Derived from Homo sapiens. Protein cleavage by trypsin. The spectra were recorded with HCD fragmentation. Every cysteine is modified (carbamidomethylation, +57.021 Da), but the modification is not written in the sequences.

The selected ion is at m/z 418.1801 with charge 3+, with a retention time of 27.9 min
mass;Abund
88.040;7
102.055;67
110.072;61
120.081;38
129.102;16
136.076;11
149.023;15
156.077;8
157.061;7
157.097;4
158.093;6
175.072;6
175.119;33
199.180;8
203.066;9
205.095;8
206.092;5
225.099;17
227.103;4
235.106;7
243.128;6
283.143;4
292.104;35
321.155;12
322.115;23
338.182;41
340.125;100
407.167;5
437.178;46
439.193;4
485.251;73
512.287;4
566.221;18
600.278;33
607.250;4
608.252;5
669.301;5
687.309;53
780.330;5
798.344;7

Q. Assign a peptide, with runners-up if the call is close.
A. HSDPESDFYR
Reliability: near certain

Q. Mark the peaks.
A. 88.040 -> imm. D | 102.055 -> imm. E | 110.072 -> imm. H | 120.081 -> imm. F | 136.076 -> imm. Y | 158.093 -> y1-NH3 | 175.072 -> internal SD-CO | 175.119 -> y1 | 203.066 -> internal SD | 225.099 -> b2 | 227.103 -> internal PE | 243.128 -> y3^2+ | 321.155 -> y2-NH3 | 322.115 -> b3-H2O | 338.182 -> y2 | 340.125 -> b3 | 437.178 -> b4 | 485.251 -> y3 | 566.221 -> b5 | 600.278 -> y4 | 669.301 -> y5-H2O | 687.309 -> y5 | 798.344 -> y6-H2O

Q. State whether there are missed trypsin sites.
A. None.

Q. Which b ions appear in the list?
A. b2, b3, b4 and b5.